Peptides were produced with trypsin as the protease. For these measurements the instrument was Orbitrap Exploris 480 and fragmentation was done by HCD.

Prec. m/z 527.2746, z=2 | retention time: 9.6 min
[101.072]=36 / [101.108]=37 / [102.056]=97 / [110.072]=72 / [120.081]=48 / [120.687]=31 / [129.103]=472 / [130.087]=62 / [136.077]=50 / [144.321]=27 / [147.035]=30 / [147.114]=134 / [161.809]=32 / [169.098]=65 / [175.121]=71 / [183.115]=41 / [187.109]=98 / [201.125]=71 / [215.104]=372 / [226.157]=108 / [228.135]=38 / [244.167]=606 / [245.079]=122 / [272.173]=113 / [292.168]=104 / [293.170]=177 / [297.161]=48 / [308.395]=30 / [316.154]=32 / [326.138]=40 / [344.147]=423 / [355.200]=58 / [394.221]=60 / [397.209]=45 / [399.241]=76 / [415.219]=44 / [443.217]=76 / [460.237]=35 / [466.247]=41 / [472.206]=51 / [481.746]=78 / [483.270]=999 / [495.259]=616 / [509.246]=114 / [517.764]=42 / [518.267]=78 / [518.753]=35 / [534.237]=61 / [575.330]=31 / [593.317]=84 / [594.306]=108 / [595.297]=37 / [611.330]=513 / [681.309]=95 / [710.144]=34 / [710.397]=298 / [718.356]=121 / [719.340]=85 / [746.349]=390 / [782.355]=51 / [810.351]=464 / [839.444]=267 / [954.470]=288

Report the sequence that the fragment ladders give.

Given a precursor m/z of 527.2746 and a charge of 2+, the neutral mass equals 1052.535 Da.

y series, C-terminal end first, starting from the mass of water plus a proton (19.018):
y1 175.121: +156.103 = R
y2 272.173: +97.052 = P
y4 483.270: +211.097 = tentatively N + P, order unknown
y5 611.330: +128.060 = Q
y6 710.397: +99.067 = V
y7 839.444: +129.047 = E
y8 954.470: +115.026 = D
What is left from the last y ion to MH+: 99.07 = V

Beginning at a proton (1.007), read the b ions from the N-terminus:
b2 215.104: +214.097 = tentatively D + V, order unknown
b3 344.147: +129.043 = E
b4 443.217: +99.070 = V

Combined: VDEVQ(211.097 Da)PR. These steps give only the mass of each gap.

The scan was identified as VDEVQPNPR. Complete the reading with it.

The gap of 211.097 is PN, calculated 211.096.
Whole peptide: calculated 1052.525 Da, measured 1052.535.

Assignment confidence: very high, 99%
Explained peaks: [(483.270, "y4"), (611.330, "y5"), (344.147, "b3"), (215.104, "b2"), (710.397, "y6"), (954.470, "y8"), (839.444, "y7"), (245.079, "internal DE"), (272.173, "y2"), (594.306, "y5-NH3"), (187.109, "a2"), (102.056, "immonium E"), (518.267, "p-H2O++"), (443.217, "b4"), (175.121, "y1"), (472.206, "internal DEVQ"), (415.219, "a4"), (466.247, "y4-NH3"), (326.138, "b3-H2O"), (228.135, "internal VQ"), (101.072, "immonium Q"), (316.154, "a3")]